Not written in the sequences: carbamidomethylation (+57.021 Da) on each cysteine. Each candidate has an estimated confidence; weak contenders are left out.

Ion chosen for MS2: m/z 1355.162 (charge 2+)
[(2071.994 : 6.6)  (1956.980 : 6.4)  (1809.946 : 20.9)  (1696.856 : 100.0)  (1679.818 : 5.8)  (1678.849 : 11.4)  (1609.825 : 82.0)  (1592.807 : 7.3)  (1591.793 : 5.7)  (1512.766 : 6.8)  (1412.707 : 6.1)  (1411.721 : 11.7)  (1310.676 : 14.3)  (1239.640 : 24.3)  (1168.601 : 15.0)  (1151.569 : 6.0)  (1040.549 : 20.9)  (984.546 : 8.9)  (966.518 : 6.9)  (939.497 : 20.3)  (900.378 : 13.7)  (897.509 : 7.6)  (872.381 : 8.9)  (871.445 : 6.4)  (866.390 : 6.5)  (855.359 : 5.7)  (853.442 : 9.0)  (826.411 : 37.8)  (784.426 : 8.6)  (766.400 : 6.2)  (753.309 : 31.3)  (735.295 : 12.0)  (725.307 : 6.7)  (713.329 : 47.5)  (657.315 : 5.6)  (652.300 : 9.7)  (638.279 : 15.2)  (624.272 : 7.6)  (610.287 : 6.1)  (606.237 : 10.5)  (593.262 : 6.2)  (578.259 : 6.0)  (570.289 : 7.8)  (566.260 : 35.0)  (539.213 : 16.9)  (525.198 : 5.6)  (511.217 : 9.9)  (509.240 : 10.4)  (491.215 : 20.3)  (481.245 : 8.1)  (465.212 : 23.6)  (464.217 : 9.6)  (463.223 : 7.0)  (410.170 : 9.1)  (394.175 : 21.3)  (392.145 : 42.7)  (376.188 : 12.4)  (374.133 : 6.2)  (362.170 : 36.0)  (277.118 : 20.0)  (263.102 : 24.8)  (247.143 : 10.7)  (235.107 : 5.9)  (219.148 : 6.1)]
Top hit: FDVFEDFISPTTAAQTLLFTACSK 0.99
Mods: only the fixed ones | Intensity explained: 82% | Backbone bonds with an ion: 20 of 23 | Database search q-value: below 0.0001 | Neutral mass: 2708.309 Da
Peak assignments:
* 1696.856 = y16
* 1609.825 = y15
* 713.329 = y6
* 392.145 = int. FED
* 826.411 = y7
* 362.170 = b3
* 566.260 = y5
* 753.309 = b6
* 263.102 = b2
* 1239.640 = y11
* 465.212 = y4
* 394.175 = y3
* 1040.549 = y9
* 1809.946 = y17
* 491.215 = int. DVFE
* 939.497 = y8
* 277.118 = int. FE
* 539.213 = int. FEDF
* 638.279 = b5
* 1168.601 = y10
* 1310.676 = y12
* 900.378 = b7
* 376.188 = int. VFE
* 735.295 = b6-H2O
* 1411.721 = y13
* 1678.849 = y16-H2O
* 247.143 = int. VF
* 509.240 = b4
* 872.381 = a7
* 481.245 = a4
* 570.289 = int. PTTAAQ
* 1592.807 = y15-NH3
* 1512.766 = y14
* 374.133 = int. FED-H2O
* 610.287 = a5
* 219.148 = int. VF-CO
* 1151.569 = y10-NH3
* 235.107 = a2
* 1679.818 = y16-NH3

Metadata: Species sampled: Homo sapiens. Experimental condition: material: primary meningeal cells; extract: tryptic digest, total proteome. Proteins were digested with trypsin. Data were collected on Q Exactive HF.